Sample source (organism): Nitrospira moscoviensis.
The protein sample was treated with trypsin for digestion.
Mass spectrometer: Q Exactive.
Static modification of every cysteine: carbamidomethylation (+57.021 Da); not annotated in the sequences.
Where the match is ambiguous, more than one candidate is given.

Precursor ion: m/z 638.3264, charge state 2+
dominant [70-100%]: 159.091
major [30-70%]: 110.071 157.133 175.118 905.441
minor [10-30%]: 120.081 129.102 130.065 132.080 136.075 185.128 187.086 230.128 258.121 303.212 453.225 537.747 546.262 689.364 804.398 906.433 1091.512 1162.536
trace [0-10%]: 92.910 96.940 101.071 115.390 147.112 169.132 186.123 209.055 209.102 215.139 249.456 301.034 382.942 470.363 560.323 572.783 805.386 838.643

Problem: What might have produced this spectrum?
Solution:
1. IAWTDEAWKR, very high

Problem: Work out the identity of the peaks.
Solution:
* 157.133 = a2+
* 159.091 = immonium W
* 175.118 = y1+
* 185.128 = b2+
* 230.128 = int. AW-CO
* 258.121 = int. AW
* 303.212 = y2+
* 453.225 = y7++
* 537.747 = y8-NH3++
* 546.262 = y8++
* 560.323 = y4+
* 572.783 = y9-H2O++
* 689.364 = y5+
* 804.398 = y6+
* 905.441 = y7+
* 1091.512 = y8+
* 1162.536 = y9+

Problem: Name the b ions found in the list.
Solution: b2.

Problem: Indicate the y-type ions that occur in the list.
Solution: y1, y2, y4, y5, y6, y7, y8 and y9.

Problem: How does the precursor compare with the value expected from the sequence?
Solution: m/z (calc) = 638.3277; error = -2.0 ppm.